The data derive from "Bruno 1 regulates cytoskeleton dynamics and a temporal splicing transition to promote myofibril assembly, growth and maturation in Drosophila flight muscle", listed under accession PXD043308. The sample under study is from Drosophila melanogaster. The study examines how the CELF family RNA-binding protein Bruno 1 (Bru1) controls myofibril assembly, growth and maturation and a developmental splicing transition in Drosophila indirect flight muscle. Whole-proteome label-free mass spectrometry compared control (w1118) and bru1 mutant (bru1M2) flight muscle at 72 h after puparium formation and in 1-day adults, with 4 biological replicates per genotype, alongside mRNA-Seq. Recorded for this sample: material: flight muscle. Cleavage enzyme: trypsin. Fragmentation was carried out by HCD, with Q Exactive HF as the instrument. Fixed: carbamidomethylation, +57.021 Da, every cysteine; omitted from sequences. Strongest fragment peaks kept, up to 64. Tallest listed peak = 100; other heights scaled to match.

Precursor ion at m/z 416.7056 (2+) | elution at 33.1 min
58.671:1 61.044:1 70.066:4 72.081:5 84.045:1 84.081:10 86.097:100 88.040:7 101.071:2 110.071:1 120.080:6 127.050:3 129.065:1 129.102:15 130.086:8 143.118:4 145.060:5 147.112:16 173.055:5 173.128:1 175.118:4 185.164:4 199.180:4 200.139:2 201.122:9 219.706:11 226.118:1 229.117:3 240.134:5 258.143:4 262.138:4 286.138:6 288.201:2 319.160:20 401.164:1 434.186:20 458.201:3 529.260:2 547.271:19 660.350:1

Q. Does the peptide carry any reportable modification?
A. None.

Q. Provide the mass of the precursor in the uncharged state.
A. 831.397 Da, where the mass equals 2 times (m/z − 1.00728).

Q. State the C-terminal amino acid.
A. Lysine, written K.

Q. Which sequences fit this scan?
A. DGLIDGDK - 0.99

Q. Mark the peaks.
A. 84.081 = immonium K-NH3 | 86.097 = immonium L/I | 88.040 = a(1) | 129.102 = y(1)-H2O | 130.086 = y(1)-NH3 | 145.060 = a(2) | 147.112 = y(1) | 173.055 = b(2) | 201.122 = internal ID-CO | 229.117 = internal ID | 258.143 = a(3) | 262.138 = y(2) | 286.138 = b(3) | 319.160 = y(3) | 401.164 = internal IDGD | 434.186 = y(4) | 529.260 = y(5)-H2O | 547.271 = y(5) | 660.350 = y(6)

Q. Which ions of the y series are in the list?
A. y1, y2, y3, y4, y5 and y6.

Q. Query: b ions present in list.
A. b2 and b3.

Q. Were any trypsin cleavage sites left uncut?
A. Count: 0.